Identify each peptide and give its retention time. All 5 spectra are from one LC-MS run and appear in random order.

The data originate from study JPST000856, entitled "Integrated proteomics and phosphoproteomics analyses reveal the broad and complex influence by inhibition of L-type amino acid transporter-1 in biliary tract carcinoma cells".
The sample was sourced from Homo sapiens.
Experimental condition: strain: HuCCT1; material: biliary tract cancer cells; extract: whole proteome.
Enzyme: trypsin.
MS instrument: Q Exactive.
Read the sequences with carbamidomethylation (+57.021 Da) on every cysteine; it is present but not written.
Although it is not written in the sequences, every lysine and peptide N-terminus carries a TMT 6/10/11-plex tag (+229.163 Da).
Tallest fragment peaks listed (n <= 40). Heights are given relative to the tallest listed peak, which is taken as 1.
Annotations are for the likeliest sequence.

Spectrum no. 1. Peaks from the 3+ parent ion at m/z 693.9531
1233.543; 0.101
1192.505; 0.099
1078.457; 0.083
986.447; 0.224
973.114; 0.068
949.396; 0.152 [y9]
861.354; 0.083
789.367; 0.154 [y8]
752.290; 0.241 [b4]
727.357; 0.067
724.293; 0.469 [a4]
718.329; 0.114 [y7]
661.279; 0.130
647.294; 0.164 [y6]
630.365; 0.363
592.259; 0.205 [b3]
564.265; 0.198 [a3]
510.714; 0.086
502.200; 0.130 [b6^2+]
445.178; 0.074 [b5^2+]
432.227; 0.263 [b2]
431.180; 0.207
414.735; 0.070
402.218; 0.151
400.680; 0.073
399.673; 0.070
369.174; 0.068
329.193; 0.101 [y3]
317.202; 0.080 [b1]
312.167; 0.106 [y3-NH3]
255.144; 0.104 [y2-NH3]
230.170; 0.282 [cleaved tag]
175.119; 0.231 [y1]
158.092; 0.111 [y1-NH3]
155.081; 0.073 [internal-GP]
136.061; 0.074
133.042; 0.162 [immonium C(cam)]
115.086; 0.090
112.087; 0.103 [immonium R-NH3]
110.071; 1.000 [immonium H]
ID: SDCCHNQCAAGCTGPR 99%
tR = 36.9 min

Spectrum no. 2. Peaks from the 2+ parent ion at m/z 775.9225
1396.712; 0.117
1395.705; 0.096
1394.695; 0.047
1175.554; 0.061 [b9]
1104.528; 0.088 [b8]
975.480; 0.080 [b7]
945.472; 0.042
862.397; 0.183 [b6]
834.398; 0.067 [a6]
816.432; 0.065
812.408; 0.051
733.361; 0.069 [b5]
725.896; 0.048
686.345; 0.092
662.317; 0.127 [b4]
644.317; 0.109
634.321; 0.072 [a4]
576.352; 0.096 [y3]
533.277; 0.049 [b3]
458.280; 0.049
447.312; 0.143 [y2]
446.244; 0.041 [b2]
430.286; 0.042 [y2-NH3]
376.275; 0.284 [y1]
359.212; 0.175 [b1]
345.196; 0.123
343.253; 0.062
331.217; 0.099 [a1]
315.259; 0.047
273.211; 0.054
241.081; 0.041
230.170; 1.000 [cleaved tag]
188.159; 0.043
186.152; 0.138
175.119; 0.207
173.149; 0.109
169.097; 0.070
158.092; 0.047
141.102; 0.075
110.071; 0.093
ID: Q[Deamidated]SSEAEIQ[Deamidated]AK 99%
tR = 67.6 min

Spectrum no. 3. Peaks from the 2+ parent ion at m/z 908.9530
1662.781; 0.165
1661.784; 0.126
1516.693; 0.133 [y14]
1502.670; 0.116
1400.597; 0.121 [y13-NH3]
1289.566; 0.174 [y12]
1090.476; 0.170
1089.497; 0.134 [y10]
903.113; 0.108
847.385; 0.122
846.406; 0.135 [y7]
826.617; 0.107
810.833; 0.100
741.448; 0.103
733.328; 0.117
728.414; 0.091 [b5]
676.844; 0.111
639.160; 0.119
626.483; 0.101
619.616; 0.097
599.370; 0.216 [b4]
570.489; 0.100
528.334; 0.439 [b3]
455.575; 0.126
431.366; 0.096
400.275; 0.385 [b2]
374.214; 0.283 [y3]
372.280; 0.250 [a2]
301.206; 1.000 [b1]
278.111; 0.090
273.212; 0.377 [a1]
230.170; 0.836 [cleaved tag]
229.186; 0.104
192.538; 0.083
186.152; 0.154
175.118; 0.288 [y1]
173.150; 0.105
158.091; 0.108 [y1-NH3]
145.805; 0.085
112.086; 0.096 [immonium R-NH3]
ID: AVQAQ[Deamidated]GGESQQEAQR 90%
tR = 44.7 min

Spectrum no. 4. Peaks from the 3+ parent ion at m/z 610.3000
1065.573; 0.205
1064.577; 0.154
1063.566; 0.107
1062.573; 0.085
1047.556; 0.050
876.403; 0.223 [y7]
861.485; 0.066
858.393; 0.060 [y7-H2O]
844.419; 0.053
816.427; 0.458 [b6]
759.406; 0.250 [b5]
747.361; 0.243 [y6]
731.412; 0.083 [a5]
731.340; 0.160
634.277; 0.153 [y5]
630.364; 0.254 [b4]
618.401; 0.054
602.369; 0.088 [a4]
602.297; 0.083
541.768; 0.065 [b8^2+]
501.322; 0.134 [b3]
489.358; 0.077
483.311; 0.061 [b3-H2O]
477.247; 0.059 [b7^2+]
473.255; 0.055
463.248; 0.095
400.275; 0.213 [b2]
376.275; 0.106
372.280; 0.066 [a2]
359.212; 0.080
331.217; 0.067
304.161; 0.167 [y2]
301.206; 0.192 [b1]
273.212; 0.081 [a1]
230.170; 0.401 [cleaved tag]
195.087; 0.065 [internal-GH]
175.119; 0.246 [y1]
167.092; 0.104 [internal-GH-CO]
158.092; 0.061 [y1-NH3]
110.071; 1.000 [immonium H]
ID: AVTEQ[Deamidated]GHELSNEER 99%
tR = 57.4 min

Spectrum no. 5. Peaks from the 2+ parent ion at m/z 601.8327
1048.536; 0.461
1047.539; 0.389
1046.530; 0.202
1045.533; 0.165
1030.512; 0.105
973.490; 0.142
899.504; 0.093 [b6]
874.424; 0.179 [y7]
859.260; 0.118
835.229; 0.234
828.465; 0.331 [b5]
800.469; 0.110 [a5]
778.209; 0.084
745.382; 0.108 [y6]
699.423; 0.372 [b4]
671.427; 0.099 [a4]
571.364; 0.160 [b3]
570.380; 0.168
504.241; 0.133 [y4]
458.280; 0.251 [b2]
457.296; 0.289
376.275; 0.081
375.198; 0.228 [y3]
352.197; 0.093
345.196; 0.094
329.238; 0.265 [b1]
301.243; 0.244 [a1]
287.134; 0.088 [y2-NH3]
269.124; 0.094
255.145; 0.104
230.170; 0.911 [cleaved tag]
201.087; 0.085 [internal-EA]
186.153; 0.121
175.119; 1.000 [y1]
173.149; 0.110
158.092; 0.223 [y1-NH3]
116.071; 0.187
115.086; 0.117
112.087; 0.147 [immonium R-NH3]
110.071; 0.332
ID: VQ[Deamidated]LQEAER 90%; VQLQ[Deamidated]EAER 10%
Too few site-determining ions to place the modification firmly.
tR = 64.3 min